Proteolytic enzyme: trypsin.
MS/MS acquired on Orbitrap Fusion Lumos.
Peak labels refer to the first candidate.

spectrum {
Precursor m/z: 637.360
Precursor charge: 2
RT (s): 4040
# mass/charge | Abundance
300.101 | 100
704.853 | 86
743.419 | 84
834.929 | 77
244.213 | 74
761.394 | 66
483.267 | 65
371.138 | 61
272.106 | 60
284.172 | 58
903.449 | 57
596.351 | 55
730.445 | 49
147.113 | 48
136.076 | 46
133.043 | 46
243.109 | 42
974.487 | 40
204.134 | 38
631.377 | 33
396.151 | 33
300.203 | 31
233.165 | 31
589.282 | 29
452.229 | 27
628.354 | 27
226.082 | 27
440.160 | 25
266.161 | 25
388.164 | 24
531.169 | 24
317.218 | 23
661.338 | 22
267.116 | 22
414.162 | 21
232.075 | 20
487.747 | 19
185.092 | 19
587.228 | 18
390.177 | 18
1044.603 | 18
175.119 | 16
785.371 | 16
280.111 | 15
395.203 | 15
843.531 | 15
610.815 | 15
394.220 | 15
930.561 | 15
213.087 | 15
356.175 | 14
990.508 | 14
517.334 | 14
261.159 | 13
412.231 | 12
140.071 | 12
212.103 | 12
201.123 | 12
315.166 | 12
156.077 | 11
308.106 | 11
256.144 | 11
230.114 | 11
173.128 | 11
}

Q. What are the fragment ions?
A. [(147.113, "y1 +K"), (204.134, "y2 +G"), (317.218, "y3 +L"), (517.334, "y5 +SL"), (631.377, "y6 +N"), (730.445, "y7 +V"), (843.531, "y8 +L"), (930.561, "y9 +S"), (1044.603, "y10 +N"), (230.114, "b2 +QT"), (212.103, "b2-H2O"), (213.087, "b2-NH3"), (414.162, "b4-NH3"), (628.354, "parent-H2O(2+)")]

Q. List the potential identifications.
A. QTNSLVNSLLGK (confidence 0.99)

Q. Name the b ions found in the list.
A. b2.

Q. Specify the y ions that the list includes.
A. y1, y2, y3, y5, y6, y7, y8, y9 and y10.

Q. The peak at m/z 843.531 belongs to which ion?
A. m/z 843.531 is due to y8, that is, the last 8 residues (LVNSLLGK), charge 1+.

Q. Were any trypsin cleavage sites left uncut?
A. The peptide contains none.